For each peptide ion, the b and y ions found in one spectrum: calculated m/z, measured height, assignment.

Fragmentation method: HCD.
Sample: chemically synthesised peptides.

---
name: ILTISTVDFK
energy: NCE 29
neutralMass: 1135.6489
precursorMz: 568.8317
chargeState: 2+
mz: [910.488, 696.356, 227.175, 809.440, 294.181, 328.223, 1023.572, 409.208, 609.324, 508.277, 147.113, 441.307, 405.224]
rel_int: [100, 50, 42, 30, 20, 19, 14, 9, 8, 5, 4, 1, 1]
annotation: ["y8", "y6", "b2", "y7", "y2", "b3", "y9", "y3", "y5", "y4", "y1", "b4", "y7++"]

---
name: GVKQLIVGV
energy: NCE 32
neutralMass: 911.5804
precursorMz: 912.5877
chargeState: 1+
mz: [526.335, 639.419, 413.251, 738.487, 285.192, 756.498, 795.509, 274.176, 157.097, 387.260, 628.403, 500.344, 175.108]
rel_int: [100, 88, 68, 60, 21, 13, 10, 7, 3, 3, 2, 2, 1]
annotation: ["b5", "b6", "b4", "b7", "b3", "y7", "b8", "y3", "b2", "y4", "y6", "y5", "y2"]

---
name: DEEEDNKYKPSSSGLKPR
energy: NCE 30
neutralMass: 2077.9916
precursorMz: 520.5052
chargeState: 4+
mz: [612.315, 464.764, 245.077, 569.300, 526.286, 487.944, 272.172, 610.343, 374.119, 310.179, 655.329, 528.812, 400.267, 175.119, 744.436, 657.404, 928.521, 416.238]
rel_int: [100, 47, 35, 32, 17, 11, 9, 7, 7, 6, 6, 6, 5, 5, 4, 4, 4, 3]
annotation: ["y16+++", "y9++", "b2", "y15+++", "y14+++", "y13+++", "y2", "y11++", "b3", "y9+++", "y17+++", "y10++", "y3", "y1", "y7", "y6", "y9", "y8++"]

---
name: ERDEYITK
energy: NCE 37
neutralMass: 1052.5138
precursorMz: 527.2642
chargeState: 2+
mz: [693.284, 147.113, 530.221, 248.160, 806.368, 401.178, 907.416, 924.479, 286.151, 524.308]
rel_int: [100, 66, 57, 44, 33, 10, 8, 7, 5, 4]
annotation: ["b5", "y1", "b4", "y2", "b6", "b3", "b7", "y7", "b2", "y4"]

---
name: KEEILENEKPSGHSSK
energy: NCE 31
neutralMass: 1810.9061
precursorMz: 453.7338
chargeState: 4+
mz: [699.342, 500.271, 600.286, 535.765, 656.828, 350.175, 321.177, 613.356, 602.289, 414.222, 387.187, 258.145, 827.437, 234.145, 147.113, 713.370, 515.257, 478.743, 742.398, 357.512, 229.622, 458.236, 438.221, 956.480, 555.941, 985.484, 561.944, 404.215, 1070.522, 856.441, 677.846, 1199.565, 400.527, 301.648, 319.498, 497.919, 276.484, 777.892, 526.930, 475.916]
rel_int: [100, 56, 41, 41, 34, 33, 25, 22, 18, 18, 16, 14, 10, 9, 9, 9, 8, 8, 7, 6, 6, 6, 5, 4, 3, 3, 3, 3, 2, 2, 2, 1, 1, 1, 1, 1, 1, 1, 1, 1]
annotation: ["y7", "b4", "y11++", "y10++", "y12++", "y7++", "y3", "b5", "y6", "y8++", "b3", "b2", "y8", "y2", "y1", "y13++", "y5", "y9++", "b6", "y10+++", "y4++", "y4", "y12+++", "y9", "b15+++", "b8", "y15+++", "b10+++", "y10", "b7", "b12++", "y11", "y11+++", "y6++", "y9+++", "b13+++", "y8+++", "y14++", "b14+++", "y13+++"]

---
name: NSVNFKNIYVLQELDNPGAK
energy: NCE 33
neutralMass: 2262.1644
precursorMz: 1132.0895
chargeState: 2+
mz: [372.224, 486.267, 1084.563, 1346.695, 301.151, 562.262, 415.194, 1183.632, 202.082, 804.400, 917.484, 971.479, 843.421, 714.378, 601.294, 1573.822, 1459.779, 1179.616, 275.171, 851.462, 1080.547, 690.357, 1701.917, 982.018, 218.150, 1292.700, 924.996, 147.113]
rel_int: [100, 49, 45, 37, 28, 26, 23, 21, 21, 20, 20, 19, 19, 19, 19, 19, 15, 12, 8, 8, 7, 7, 4, 4, 4, 3, 3, 2]
annotation: ["y4", "y5", "y10", "y12", "b3", "b5", "b4", "y11", "b2", "b7", "b8", "y9", "y8", "y7", "y6", "y14", "y13", "b10", "y3", "y15++", "b9", "b6", "y15", "y17++", "y2", "b11", "y16++", "y1"]

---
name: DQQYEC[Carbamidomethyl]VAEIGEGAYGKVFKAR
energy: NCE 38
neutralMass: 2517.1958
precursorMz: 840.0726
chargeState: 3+
mz: [244.093, 1282.690, 805.504, 1096.626, 372.151, 175.119, 521.319, 968.568, 620.388, 641.849, 548.817, 246.156, 374.251, 698.391, 1395.774, 1039.605, 748.483, 1225.669, 798.431, 535.215, 484.787, 762.912, 403.256, 613.338, 847.965, 520.306, 927.980, 1074.033, 664.257, 374.745]
rel_int: [100, 45, 37, 35, 34, 34, 26, 23, 22, 18, 13, 13, 12, 11, 9, 9, 9, 8, 8, 8, 7, 4, 3, 3, 3, 3, 2, 2, 2, 2]
annotation: ["b2", "y12", "y7", "y10", "b3", "y1", "y4", "y8", "y5", "y12++", "y10++", "y2", "y3", "y13++", "y13", "y9", "y6", "y11", "y15++", "b4", "y8++", "y14++", "y7++", "y11++", "y16++", "y9++", "y17++", "y19++", "b5", "y6++"]

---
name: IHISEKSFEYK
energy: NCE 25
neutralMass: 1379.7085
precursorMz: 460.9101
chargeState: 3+
mz: [565.790, 634.320, 251.150, 310.176, 509.248, 673.319, 586.287, 364.234, 536.277, 1017.489, 580.309, 147.113, 439.219, 401.211, 337.163, 801.414, 617.809, 451.266, 398.222, 465.732, 930.457, 354.706, 471.756, 1130.573, 293.647]
rel_int: [100, 59, 58, 36, 28, 28, 14, 14, 13, 10, 9, 9, 7, 6, 5, 5, 4, 3, 3, 3, 3, 2, 1, 1, 1]
annotation: ["y9++", "y10++", "b2", "y2", "y8++", "y5", "y4", "b3", "b9++", "y8", "b5", "y1", "y3", "y6++", "y5++", "y6", "b10++", "b4", "b7++", "y7++", "y7", "b6++", "b8++", "y9", "y4++"]

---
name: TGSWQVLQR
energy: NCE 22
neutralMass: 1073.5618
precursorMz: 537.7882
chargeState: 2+
mz: [515.330, 416.262, 643.389, 458.754, 303.178, 415.238, 175.119, 829.468, 159.076, 246.108, 560.246, 659.315, 916.500, 432.188, 487.264, 772.399, 900.457, 973.521, 322.198]
rel_int: [100, 100, 98, 63, 58, 47, 43, 36, 33, 33, 26, 22, 22, 20, 14, 12, 9, 6, 3]
annotation: ["y4", "y3", "y5", "y7++", "y2", "y6++", "y1", "y6", "b2", "b3", "b5", "b6", "y7", "b4", "y8++", "b7", "b8", "y8", "y5++"]